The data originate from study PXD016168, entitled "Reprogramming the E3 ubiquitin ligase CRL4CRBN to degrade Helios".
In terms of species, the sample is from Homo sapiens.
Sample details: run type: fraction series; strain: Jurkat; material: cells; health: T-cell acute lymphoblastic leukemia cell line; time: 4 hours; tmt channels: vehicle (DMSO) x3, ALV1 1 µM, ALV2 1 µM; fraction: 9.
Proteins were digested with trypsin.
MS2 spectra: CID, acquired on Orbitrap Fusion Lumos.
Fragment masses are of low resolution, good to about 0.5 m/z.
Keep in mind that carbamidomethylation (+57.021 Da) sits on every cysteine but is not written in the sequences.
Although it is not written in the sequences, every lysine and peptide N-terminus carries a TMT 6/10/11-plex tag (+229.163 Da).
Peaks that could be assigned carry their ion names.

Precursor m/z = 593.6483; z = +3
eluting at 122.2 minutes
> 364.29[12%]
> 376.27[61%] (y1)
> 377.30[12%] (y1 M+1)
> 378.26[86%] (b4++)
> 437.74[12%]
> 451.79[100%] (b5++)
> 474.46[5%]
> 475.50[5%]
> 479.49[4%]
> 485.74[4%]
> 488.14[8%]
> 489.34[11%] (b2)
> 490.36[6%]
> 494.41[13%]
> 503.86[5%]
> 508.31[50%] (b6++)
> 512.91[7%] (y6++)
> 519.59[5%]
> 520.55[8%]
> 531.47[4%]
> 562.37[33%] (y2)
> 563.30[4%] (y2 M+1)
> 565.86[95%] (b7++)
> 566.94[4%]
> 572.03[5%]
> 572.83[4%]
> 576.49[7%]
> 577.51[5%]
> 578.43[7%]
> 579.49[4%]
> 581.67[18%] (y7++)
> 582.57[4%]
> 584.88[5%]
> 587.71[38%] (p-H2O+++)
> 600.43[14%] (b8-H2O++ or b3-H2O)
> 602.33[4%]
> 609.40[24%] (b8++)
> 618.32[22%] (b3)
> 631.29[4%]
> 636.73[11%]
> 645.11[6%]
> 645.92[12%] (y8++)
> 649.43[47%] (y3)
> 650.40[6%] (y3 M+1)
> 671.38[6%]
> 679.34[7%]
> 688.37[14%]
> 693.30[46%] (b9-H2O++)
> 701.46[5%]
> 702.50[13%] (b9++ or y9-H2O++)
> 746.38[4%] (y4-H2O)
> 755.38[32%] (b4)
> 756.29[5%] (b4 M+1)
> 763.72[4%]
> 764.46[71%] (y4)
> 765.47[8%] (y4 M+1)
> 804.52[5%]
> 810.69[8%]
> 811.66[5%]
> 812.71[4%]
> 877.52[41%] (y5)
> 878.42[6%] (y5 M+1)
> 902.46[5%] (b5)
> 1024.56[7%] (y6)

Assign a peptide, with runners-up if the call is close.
{"QMEHFLDSWK": "almost certain, 99%"}

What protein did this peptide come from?
E3 ubiquitin-protein ligase RNF213 (RNF213, Q63HN8), residues 1679 to 1688.

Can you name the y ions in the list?
y1, y2, y3, y4, y5, y6, y7 and y8.

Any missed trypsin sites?
It has none.